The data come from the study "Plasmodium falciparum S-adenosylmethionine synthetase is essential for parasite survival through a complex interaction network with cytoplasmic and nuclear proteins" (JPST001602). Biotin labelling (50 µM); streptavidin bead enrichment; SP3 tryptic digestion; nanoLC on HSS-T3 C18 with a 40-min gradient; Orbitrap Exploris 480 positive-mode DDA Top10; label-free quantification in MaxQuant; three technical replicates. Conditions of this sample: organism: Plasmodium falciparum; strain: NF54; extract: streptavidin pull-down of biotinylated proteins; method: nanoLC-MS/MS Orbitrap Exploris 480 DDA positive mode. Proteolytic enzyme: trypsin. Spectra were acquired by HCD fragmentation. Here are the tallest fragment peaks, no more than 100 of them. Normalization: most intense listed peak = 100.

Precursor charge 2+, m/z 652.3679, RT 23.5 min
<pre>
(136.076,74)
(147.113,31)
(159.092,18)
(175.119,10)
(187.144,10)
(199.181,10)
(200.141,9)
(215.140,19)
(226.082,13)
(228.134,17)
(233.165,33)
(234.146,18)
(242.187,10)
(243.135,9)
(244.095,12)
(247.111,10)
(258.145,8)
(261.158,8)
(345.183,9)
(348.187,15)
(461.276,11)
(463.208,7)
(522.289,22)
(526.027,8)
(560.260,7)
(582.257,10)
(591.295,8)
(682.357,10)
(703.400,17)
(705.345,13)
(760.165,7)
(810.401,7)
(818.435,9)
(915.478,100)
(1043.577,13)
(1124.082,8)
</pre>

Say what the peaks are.
y1 = 147.113, y2 = 234.146, y5 = 591.295, y6 = 705.345, y7 = 818.435, y8 = 915.478, y9 = 1043.577, y9^2 = 522.289, b2 = 261.158, y3-18 = 345.183, a2 = 233.165, internal-IN-28 = 200.141, internal-IN = 228.134, internal-LK = 242.187

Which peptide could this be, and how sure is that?
FLKPINVEESK
Conf.: 0.99
Other possibilities: -

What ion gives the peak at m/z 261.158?
m/z 261.158: b2, the first 2 residues (FL), charge 1+.

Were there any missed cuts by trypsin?
Zero.

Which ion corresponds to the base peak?
Ion y8 is the peak at m/z 915.478: the last 8 residues (PINVEESK), charge 1+.